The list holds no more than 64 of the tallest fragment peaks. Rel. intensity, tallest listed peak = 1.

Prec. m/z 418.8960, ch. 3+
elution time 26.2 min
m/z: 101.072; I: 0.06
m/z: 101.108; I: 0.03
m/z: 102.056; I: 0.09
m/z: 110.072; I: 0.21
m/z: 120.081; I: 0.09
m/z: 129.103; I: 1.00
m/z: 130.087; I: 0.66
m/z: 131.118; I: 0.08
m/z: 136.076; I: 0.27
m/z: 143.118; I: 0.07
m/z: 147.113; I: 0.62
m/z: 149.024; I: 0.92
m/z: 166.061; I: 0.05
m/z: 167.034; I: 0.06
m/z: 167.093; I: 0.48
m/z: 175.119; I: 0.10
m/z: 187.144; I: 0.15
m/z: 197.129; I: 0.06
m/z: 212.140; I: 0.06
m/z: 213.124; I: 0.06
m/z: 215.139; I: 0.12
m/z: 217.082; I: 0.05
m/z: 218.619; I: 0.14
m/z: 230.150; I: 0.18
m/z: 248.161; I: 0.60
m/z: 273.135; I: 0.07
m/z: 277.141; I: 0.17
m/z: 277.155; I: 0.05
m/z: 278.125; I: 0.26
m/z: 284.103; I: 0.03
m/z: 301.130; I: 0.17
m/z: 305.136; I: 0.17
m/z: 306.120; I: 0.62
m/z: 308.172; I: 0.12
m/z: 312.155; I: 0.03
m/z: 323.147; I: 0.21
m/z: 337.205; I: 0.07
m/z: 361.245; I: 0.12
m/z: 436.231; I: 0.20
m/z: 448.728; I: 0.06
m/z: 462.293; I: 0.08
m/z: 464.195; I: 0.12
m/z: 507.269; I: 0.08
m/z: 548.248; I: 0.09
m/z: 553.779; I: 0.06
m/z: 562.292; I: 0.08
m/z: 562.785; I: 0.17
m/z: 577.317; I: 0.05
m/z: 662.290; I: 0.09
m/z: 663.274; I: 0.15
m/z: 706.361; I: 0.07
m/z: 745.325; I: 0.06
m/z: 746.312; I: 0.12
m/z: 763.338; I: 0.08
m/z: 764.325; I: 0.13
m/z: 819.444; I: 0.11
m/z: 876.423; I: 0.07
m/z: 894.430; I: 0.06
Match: LQH[Carbamidomethyl]LEDTLTK (0.65) / [Carbamidomethyl]-LQHLEDTLTK (0.25)
The fragments leave the site open.
Peaks accounted for (top candidate): 101.072 (imm(Q)), 101.108 (imm(K)), 102.056 (imm(E)), 110.072 (imm(H)), 129.103 (y1-H2O), 130.087 (y1-NH3), 147.113 (y1), 218.619 (b3(2+)), 230.150 (y2-H2O), 248.161 (y2), 361.245 (y3), 436.231 (b3), 462.293 (y4), 507.269 (y8(2+)), 562.292 (y9-H2O(2+)), 562.785 (y9-NH3(2+)), 577.317 (y5), 706.361 (y6), 819.444 (y7), 876.423 (b7-H2O), 894.430 (b7)

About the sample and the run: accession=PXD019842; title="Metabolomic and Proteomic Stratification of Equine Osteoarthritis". Taxonomy: Equus caballus. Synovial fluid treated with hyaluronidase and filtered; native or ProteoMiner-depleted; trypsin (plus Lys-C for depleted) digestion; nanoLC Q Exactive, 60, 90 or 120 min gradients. Sample conditions: material: synovial fluid; extract: native (no depletion). Enzyme used for proteolysis: trypsin. Tandem mass spectra were obtained on Q Exactive.